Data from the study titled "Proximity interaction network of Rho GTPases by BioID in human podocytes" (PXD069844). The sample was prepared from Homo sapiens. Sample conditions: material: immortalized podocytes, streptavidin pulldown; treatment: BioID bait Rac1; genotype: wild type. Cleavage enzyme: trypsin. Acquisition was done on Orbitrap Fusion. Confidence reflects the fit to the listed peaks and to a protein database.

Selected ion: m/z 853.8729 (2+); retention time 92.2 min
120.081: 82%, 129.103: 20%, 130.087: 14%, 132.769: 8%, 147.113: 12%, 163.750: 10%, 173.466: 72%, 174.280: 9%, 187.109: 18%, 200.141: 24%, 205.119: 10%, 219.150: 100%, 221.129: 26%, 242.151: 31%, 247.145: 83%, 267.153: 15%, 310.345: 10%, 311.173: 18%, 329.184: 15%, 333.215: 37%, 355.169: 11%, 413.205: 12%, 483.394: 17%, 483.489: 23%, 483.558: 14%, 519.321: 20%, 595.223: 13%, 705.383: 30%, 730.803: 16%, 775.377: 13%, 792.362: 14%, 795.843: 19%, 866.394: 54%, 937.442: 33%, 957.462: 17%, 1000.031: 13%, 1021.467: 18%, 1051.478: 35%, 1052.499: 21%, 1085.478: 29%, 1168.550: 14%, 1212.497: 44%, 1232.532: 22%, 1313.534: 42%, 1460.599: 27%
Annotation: 120.081 [immonium F]; 129.103 [y1-H2O]; 130.087 [y1-NH3]; 147.113 [y1]; 187.109 [int. SV]; 219.150 [a2]; 247.145 [b2]; 333.215 [y2]; 519.321 [y4]; 705.383 [y6]; 730.803 [y12^2]; 866.394 [y7]; 937.442 [y8]; 1051.478 [y9]; 1212.497 [y10]; 1313.534 [y11]; 1460.599 [y12]
Ranking:
1. VFFTC[Carboxymethyl]NAC[Carboxymethyl]GESVK[Carboxymethyl]K (0.75)
2. another sequence or form (0.25)
Measured neutral mass: 1705.731 Da